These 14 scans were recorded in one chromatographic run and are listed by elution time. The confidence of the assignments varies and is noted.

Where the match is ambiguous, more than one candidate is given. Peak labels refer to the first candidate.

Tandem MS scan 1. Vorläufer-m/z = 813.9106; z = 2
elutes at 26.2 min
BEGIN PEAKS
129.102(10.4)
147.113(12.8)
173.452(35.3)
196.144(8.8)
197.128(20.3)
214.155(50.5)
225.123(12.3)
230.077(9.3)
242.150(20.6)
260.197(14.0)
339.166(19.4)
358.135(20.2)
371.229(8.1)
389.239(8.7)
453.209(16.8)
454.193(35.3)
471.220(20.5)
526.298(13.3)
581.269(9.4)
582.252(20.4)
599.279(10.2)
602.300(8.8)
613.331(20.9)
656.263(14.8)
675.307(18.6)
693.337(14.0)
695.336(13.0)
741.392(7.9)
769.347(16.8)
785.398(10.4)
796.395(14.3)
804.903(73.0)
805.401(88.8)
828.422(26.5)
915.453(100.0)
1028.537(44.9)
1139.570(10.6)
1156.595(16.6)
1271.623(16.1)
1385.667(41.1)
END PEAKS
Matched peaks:
147.11 y1 +K
260.20 y2 +I
389.24 y3 +E
526.30 y4 +H
613.33 y5 +S
741.39 y6 +Q
828.42 y7 +S
915.45 y8 +S
1028.54 y9 +I
1156.60 y10 +Q
1271.62 y11 +D
1385.67 y12 +N
693.34 y12++
242.15 b2 +QI
471.22 b4 +ND
599.28 b5 +Q
129.10 y1-H2O
371.23 y3-H2O
1139.57 y10-NH3
225.12 b2-NH3
339.17 b3-NH3
453.21 b4-H2O
454.19 b4-NH3
581.27 b5-H2O
582.25 b5-NH3
695.34 b6-NH3
675.31 b12-H2O++
214.16 a2
804.90 parent-H2O++
805.40 parent-NH3++
230.08 int. ND
358.14 int. NDQ
Peptide call: QINDQISSQSHEIK
Confidence in the match: 99%
Explained intensity: 86%
From protein: Periplasmic protein (SMUL_0849, A0AA86AMC3)
Residues whose order the peaks leave open: Q1-I2

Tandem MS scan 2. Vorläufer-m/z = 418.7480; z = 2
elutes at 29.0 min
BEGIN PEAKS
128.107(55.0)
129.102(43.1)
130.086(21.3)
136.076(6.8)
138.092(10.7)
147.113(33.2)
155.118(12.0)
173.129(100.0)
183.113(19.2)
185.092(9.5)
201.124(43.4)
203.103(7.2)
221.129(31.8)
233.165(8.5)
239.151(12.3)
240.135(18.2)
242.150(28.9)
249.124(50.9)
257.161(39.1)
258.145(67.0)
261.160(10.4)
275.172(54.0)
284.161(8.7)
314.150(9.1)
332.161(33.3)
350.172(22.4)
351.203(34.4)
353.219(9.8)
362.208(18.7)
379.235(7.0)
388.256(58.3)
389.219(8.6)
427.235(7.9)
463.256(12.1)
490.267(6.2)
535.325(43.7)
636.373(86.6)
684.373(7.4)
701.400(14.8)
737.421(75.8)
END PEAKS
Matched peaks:
147.11 y1 +K
275.17 y2 +Q
388.26 y3 +L
535.33 y4 +F
636.37 y5 +T
737.42 y6 +T
201.12 b2 +VT
129.10 y1-H2O
130.09 y1-NH3
257.16 y2-H2O
258.15 y2-NH3
183.11 b2-H2O
284.16 b3-H2O
173.13 a2
185.09 int. TT-H2O
203.10 int. TT
221.13 int. TF-CO
233.17 int. FL-CO
242.15 int. LQ
249.12 int. TF
261.16 int. FL
332.16 int. TTF-H2O
350.17 int. TTF
362.21 int. TFL
389.22 int. FLQ
463.26 int. TTFL
490.27 int. TFLQ
Peptide call: VTTFLQK
Confidence in the match: 99%
Explained intensity: 82%
From protein: DsbA family protein (SMUL_1903, A0AA86DYF3)
Residues whose order the peaks leave open: none

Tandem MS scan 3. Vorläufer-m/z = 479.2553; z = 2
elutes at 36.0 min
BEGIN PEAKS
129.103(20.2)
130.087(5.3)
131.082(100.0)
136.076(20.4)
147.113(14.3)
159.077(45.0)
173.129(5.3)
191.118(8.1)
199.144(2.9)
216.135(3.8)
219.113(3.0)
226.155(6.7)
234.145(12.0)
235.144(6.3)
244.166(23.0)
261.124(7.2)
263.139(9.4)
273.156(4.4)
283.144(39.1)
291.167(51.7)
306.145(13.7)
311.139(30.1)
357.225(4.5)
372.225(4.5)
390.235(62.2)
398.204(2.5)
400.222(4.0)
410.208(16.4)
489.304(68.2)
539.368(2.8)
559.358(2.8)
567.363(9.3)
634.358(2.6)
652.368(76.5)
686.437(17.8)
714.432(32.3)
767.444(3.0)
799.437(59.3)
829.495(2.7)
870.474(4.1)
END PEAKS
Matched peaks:
147.11 y1 +K
234.15 y2 +S
291.17 y3 +G
390.24 y4 +V
489.30 y5 +V
652.37 y6 +Y
799.44 y7 +F
400.22 y7++
870.47 y8 +A
159.08 b2 +SA
306.15 b3 +F
129.10 y1-H2O
130.09 y1-NH3
216.14 y2-H2O
273.16 y3-H2O
372.23 y4-H2O
634.36 y6-H2O
131.08 a2
191.12 int. AF-CO
199.14 int. VV
219.11 int. AF
235.14 int. YV-CO
263.14 int. YV
283.14 int. FY-CO
311.14 int. FY
410.21 int. FYV
136.08 imm(Y)
Peptide call: SAFYVVGSK
Confidence in the match: 99%
Explained intensity: 85%
From protein: NosL family protein (SMUL_3232, A0AA86ARI7)
Residues whose order the peaks leave open: none

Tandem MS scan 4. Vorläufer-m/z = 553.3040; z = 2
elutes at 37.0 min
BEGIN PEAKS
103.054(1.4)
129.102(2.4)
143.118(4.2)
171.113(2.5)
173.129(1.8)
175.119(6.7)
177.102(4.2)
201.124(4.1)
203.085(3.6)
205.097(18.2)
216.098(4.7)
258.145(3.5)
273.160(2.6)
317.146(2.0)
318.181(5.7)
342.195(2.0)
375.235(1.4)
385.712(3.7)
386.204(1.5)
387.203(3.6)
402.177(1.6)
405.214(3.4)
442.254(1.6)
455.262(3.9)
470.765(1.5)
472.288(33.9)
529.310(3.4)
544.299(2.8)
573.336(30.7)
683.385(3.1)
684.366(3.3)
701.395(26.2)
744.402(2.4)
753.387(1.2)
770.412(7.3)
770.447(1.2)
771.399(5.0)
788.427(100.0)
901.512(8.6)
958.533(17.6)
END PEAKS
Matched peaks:
175.12 y1 +R
375.24 y3 +TV
472.29 y4 +P
573.34 y5 +T
701.40 y6 +Q
788.43 y7 +S
901.51 y8 +I
958.53 y9 +G
205.10 b2 +FG
318.18 b3 +I
405.21 b4 +S
455.26 y4-NH3
683.39 y6-H2O
684.37 y6-NH3
342.20 y6-H2O++
770.41 y7-H2O
771.40 y7-NH3
385.71 y7-H2O++
386.20 y7-NH3++
442.25 y8-H2O++
470.77 y9-H2O++
387.20 b4-H2O
177.10 a2
544.30 parent-H2O++
143.12 int. GI-CO
171.11 int. GI
173.13 int. IS-CO
201.12 int. IS
216.10 int. SQ
258.15 int. GIS
317.15 int. SQT
Peptide call: FGISQTPTVR
Confidence in the match: 99%
Explained intensity: 94%
From protein: FeS oxidoreductase (SMUL_2096, A0AA86AMG8)
Residues whose order the peaks leave open: T8-V9

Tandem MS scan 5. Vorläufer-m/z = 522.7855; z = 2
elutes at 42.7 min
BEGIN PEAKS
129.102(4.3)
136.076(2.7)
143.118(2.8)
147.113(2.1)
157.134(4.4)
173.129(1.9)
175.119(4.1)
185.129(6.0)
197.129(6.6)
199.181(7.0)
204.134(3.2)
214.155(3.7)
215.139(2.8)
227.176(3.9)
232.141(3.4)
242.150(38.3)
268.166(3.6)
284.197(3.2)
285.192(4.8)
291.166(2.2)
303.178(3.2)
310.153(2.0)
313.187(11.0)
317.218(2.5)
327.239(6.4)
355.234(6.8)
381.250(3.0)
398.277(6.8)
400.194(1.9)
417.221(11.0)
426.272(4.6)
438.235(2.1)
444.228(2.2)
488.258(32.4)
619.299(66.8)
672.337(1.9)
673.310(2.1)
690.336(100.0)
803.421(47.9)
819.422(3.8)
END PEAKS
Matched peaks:
175.12 y1 +R
232.14 y2 +G
303.18 y3 +A
417.22 y4 +N
488.26 y5 +A
619.30 y6 +M
310.15 y6++
690.34 y7 +A
803.42 y8 +L
242.15 b3 +AGI
355.23 b4 +L
426.27 b5 +A
400.19 y4-NH3
673.31 y7-NH3
214.16 a3
327.24 a4
398.28 a5
157.13 int. LA-CO
185.13 int. LA
199.18 int. IL-CO
227.18 int. IL
284.20 int. GIL
Peptide call: AGILAMANAGR
Confidence in the match: 99%
Explained intensity: 85%
Residues whose order the peaks leave open: A1-I3

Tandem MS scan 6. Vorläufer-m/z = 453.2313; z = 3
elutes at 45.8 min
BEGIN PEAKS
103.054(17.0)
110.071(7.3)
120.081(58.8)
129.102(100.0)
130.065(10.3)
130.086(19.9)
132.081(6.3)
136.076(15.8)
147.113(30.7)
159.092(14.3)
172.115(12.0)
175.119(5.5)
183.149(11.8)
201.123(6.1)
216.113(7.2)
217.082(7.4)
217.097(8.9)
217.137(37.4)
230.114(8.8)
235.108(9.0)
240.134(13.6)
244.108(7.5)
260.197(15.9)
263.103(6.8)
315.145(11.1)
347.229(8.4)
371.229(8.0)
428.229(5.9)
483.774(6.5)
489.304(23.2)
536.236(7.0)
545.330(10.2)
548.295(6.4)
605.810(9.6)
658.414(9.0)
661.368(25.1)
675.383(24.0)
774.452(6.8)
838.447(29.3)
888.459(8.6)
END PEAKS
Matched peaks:
147.11 y1 +K
260.20 y2 +I
489.30 y4 +TQ
675.38 y5 +W
838.45 y6 +Y
483.77 y7++ +K
548.30 y8++ +E
605.81 y9++ +D
263.10 b2 +FD
129.10 y1-H2O
130.09 y1-NH3
371.23 y3-NH3
235.11 a2
230.11 int. TQ
536.24 int. DEKY
120.08 imm(F)
136.08 imm(Y)
159.09 imm(W)
Peptide call: FDEKYWTQIK
Confidence in the match: 99%
Explained intensity: 62%
From protein: RND family multidrug efflux pump (SMUL_1711, A0AA86ALN5)
Residues whose order the peaks leave open: T7-Q8

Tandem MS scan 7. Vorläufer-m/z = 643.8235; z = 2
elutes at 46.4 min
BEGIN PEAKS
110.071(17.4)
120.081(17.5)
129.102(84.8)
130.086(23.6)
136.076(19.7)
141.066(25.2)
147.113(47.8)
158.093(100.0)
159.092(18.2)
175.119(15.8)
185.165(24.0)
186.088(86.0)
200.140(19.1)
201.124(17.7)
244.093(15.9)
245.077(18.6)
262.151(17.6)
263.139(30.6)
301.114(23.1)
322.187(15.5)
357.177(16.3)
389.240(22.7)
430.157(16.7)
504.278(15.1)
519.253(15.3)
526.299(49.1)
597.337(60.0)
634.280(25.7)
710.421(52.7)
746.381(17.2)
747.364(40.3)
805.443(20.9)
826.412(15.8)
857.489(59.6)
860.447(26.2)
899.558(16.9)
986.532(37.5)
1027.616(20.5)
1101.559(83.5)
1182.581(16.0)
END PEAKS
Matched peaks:
147.11 y1 +K
389.24 y3 +LE
526.30 y4 +H
597.34 y5 +A
710.42 y6 +L
857.49 y7 +F
986.53 y8 +E
1101.56 y9 +D
186.09 b2 +NA
301.11 b3 +D
430.16 b4 +E
129.10 y1-H2O
130.09 y1-NH3
158.09 a2
245.08 int. DE
322.19 int. LAH
110.07 imm(H)
120.08 imm(F)
Peptide call: NADEFLAHLEK
Confidence in the match: 99%
Explained intensity: 64%
From protein: Protein-disulfide reductase (dsbD, A0AA86AP44)
Residues whose order the peaks leave open: N1-A2, L9-E10

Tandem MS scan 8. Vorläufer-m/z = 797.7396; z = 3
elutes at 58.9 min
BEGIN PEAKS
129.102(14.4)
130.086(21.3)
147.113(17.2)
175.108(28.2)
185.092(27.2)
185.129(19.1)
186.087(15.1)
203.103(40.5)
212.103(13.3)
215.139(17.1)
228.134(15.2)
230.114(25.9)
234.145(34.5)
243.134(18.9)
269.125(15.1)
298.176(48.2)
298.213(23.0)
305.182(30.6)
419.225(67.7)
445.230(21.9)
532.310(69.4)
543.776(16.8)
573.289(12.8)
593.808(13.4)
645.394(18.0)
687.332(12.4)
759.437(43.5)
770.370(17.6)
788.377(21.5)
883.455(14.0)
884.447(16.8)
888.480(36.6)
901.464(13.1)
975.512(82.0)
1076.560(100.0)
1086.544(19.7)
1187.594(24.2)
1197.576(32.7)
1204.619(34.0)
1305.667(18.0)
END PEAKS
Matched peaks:
147.11 y1 +K
234.15 y2 +S
305.18 y3 +A
419.23 y4 +N
532.31 y5 +L
645.39 y6 +I
759.44 y7 +N
888.48 y8 +E
975.51 y9 +S
1076.56 y10 +T
1204.62 y11 +Q
1305.67 y12 +T
203.10 b2 +TT
445.23 b4 +LE
573.29 b5 +Q
687.33 b6 +N
788.38 b7 +T
901.46 b8 +L
1086.54 b10 +NA
1187.59 b11 +T
129.10 y1-H2O
130.09 y1-NH3
593.81 y11-H2O++
185.09 b2-H2O
298.18 b3-H2O
770.37 b7-H2O
883.46 b8-H2O
175.11 a2
186.09 int. NA
212.10 int. TQ-H2O
215.14 int. TL
228.13 int. LN
230.11 int. TQ
243.13 int. LE
Peptide call: TTLEQNTLNATQTSENILNASK
Confidence in the match: 99%
Explained intensity: 89%
From protein: Methyl-accepting chemotaxis protein (SMUL_1608, A0AA86ANW8)
Residues whose order the peaks leave open: L3-E4, N9-A10

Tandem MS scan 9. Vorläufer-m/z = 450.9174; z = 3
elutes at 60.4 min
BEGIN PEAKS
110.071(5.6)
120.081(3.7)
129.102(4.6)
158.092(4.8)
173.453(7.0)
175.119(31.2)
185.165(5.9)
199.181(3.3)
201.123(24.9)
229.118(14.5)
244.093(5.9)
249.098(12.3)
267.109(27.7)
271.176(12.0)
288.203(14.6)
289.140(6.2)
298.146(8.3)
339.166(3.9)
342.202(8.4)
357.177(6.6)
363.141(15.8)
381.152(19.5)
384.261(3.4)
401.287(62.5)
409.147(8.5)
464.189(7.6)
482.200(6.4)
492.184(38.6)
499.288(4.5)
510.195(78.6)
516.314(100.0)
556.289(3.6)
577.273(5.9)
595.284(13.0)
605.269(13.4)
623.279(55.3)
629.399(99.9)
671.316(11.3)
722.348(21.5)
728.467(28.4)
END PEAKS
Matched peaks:
175.12 y1 +R
288.20 y2 +L
401.29 y3 +L
516.31 y4 +D
629.40 y5 +L
728.47 y6 +V
267.11 b2 +EH
381.15 b3 +N
510.20 b4 +E
623.28 b5 +I
722.35 b6 +V
158.09 y1-NH3
271.18 y2-NH3
384.26 y3-NH3
499.29 y4-NH3
249.10 b2-H2O
363.14 b3-H2O
492.18 b4-H2O
605.27 b5-H2O
482.20 a4
595.28 a5
201.12 int. LD-CO
229.12 int. LD
244.09 int. NE
339.17 int. NEI-H2O
342.20 int. EIV
357.18 int. NEI
110.07 imm(H)
Peptide call: EHNEIVLDLLR
Confidence in the match: 70%
Could also be: EHNEIVLDILR, probability 30%
I/L variants: identical fragment masses.

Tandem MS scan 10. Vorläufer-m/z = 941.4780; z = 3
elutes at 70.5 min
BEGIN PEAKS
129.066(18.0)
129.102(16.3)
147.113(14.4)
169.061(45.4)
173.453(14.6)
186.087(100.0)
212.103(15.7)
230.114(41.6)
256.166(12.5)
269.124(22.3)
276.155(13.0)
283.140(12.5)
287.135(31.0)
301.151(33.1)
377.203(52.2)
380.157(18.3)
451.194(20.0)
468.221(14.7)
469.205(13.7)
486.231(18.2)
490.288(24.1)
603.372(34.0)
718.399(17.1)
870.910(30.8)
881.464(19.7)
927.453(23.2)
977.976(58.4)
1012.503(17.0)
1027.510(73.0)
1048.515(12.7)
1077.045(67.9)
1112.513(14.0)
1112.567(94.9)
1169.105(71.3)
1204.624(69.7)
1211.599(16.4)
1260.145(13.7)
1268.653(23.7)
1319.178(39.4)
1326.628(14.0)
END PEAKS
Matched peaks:
147.11 y1 +K
276.16 y2 +E
377.20 y3 +T
490.29 y4 +L
603.37 y5 +L
718.40 y6 +D
881.46 y7 +Y
1012.50 y8 +M
1211.60 y10 +AQ
1326.63 y11 +D
870.91 y15++
927.45 y16++ +L
977.98 y17++ +T
1027.51 y18++ +V
1077.05 y19++ +V
1112.57 y20++ +A
1169.11 y21++ +L
1204.62 y22++ +A
1268.65 y23++ +Q
1319.18 y24++ +T
186.09 b2 +GQ
287.14 b3 +T
486.23 b5 +QA
129.10 y1-H2O
1260.15 y23-NH3++
169.06 b2-NH3
269.12 b3-H2O
468.22 b5-H2O
469.21 b5-NH3
212.10 int. QT-H2O
230.11 int. QT
256.17 int. ALA
283.14 int. TQA-H2O
301.15 int. TQA
Peptide call: GQTQALAVVTLGNDKDAQMYDLLTEK
Confidence in the match: 99%
Explained intensity: 92%
From protein: Polyribonucleotide nucleotidyltransferase (pnp, A0AA86DXI2)
Residues whose order the peaks leave open: G1-Q2, G12-K15, A17-Q18

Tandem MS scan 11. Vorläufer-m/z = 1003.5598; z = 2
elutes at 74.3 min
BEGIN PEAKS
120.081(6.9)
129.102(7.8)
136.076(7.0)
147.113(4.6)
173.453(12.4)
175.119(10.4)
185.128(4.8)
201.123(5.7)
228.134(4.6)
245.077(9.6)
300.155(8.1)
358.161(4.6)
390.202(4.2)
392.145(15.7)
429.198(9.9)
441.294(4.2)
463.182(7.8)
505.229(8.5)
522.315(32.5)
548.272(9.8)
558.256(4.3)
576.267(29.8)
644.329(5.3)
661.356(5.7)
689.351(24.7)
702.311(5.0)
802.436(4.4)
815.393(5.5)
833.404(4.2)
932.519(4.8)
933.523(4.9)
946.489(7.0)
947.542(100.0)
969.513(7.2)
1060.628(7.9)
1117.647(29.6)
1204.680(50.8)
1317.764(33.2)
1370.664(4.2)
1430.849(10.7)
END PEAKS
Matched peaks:
175.12 y1 +R
522.32 y4 +PLH
947.54 y8
1060.63 y9 +I
1117.65 y10 +G
1204.68 y11 +S
1317.76 y12 +I
1430.85 y13 +I
185.13 b2 +AL
300.16 b3 +D
429.20 b4 +E
576.27 b5 +F
689.35 b6 +I
802.44 b7 +I
946.49 b9 +SG
558.26 b5-H2O
548.27 a5
661.36 a6
201.12 int. IS
228.13 int. NI
245.08 int. DE
358.16 int. LDE
390.20 int. EFI
392.15 int. DEF
505.23 int. LDEF
120.08 imm(F)
Peptide call: ALDEFIISGIPTNIPLHR
Confidence in the match: 99%
Explained intensity: 84%
From protein: 2-oxoglutarate carboxylase (SMUL_2577, A0AA86DZ02)
Residues whose order the peaks leave open: A1-L2, P11-I14, P15-H17

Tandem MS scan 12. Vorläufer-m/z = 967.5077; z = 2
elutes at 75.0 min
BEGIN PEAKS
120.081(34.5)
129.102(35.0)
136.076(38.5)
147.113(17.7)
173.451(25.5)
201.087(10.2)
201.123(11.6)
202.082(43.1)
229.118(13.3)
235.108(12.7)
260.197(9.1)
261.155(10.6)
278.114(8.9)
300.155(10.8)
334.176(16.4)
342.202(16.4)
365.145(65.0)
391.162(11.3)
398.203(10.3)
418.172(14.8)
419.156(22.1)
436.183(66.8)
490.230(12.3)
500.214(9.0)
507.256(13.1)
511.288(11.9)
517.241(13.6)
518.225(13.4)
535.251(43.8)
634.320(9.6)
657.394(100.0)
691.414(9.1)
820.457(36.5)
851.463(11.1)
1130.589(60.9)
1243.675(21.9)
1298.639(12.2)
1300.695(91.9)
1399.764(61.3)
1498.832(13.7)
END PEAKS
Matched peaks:
147.11 y1 +K
260.20 y2 +I
657.39 y6
820.46 y7 +Y
1130.59 y9 +YF
1243.68 y10 +L
1300.70 y11 +G
1399.76 y12 +V
1498.83 y13 +V
202.08 b2 +SN
365.15 b3 +Y
436.18 b4 +A
535.25 b5 +V
634.32 b6 +V
129.10 y1-H2O
418.17 b4-H2O
419.16 b4-NH3
517.24 b5-H2O
518.23 b5-NH3
507.26 a5
235.11 int. YA
278.11 int. NY
334.18 int. YAV
398.20 int. PNSV
511.29 int. PNSVI
120.08 imm(F)
136.08 imm(Y)
Peptide call: SNYAVVGLYFYPNSVIK
Confidence in the match: 99%
Explained intensity: 84%
From protein: Glucose-1-phosphate thymidylyltransferase (rfbA2, A0AA86AQ93)
Residues whose order the peaks leave open: S1-N2, Y9-F10, P12-V15

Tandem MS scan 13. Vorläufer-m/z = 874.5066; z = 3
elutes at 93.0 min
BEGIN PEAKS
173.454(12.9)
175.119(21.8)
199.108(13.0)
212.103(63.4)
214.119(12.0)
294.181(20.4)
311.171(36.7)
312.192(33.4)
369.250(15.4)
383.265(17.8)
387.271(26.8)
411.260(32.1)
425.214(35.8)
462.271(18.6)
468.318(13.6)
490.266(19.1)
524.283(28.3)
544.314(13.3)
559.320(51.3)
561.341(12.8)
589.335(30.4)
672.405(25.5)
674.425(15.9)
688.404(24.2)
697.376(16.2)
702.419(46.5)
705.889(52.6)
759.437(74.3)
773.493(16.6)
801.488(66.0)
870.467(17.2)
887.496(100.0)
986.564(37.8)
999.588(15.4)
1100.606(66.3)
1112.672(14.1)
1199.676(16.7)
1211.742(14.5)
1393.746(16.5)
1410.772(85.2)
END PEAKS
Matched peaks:
175.12 y1 +R
387.27 y3 +IV
559.32 y5 +GD
672.41 y6 +I
759.44 y7 +S
887.50 y8 +Q
986.56 y9 +V
1100.61 y10 +N
1199.68 y11 +V
1410.77 y13 +PN
705.89 y13++
490.27 b5
589.34 b6 +V
702.42 b7 +L
801.49 b8 +V
999.59 b10 +PT
1112.67 b11 +I
1211.74 b12 +V
870.47 y8-NH3
1393.75 y13-NH3
697.38 y13-NH3++
462.27 a5
561.34 a6
674.43 a7
773.49 a8
199.11 int. PT
212.10 int. PN
214.12 int. NV
294.18 int. PTI-H2O
311.17 int. VPN
312.19 int. PTI
369.25 int. IGVV
411.26 int. LVPT
425.21 int. PNVN
524.28 int. PNVNV
Peptide call: YGIGVVLVPTIVPNVNVQSIGDIVR
Confidence in the match: 99%
Explained intensity: 93%
From protein: FeS oxidoreductase (SMUL_2096, A0AA86AMG8)
Residues whose order the peaks leave open: Y1-V5, P9-T10, P13-N14, G21-D22, I23-V24

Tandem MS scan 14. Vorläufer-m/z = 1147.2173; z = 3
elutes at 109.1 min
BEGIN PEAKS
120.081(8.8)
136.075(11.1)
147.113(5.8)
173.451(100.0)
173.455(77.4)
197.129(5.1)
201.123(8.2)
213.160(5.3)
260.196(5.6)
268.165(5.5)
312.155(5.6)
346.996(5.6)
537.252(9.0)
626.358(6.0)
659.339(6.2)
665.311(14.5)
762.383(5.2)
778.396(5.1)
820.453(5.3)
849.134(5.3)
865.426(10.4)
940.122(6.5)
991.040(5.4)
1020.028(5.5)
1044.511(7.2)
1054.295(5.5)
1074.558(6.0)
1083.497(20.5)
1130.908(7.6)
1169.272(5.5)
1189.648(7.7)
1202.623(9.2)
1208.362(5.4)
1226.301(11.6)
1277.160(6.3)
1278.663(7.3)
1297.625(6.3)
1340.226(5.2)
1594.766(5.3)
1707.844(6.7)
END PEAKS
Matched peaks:
147.11 y1 +K
537.25 y5
665.31 y7 +GA
778.40 y8 +I
865.43 y9 +S
1083.50 y11 +SM
201.12 b2 +SL
120.08 imm(F)
136.08 imm(Y)
Peptide call: SLLSGNFTNSEFQIGAYANQTISMSIGATSSDK
Confidence in the match: 90%
Explained intensity: 21%
From protein: Flagellin (SMUL_3194, A0AA86AP01)
Residues whose order the peaks leave open: S1-L2, L3-I22, S23-M24, G27-A28, T29-D32

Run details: The study covers Sulfurospirillum multivorans and Sulfurospirillum cavolei NBRC 109482. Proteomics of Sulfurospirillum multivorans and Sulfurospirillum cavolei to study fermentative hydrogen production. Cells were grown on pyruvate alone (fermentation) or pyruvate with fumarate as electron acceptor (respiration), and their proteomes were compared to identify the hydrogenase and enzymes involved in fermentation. Sample details: material: cells; extract: crude extract, short SDS gel cleanup. The peptides come from proteins digested with trypsin. Fragmentation: HCD; instrument: Orbitrap Fusion.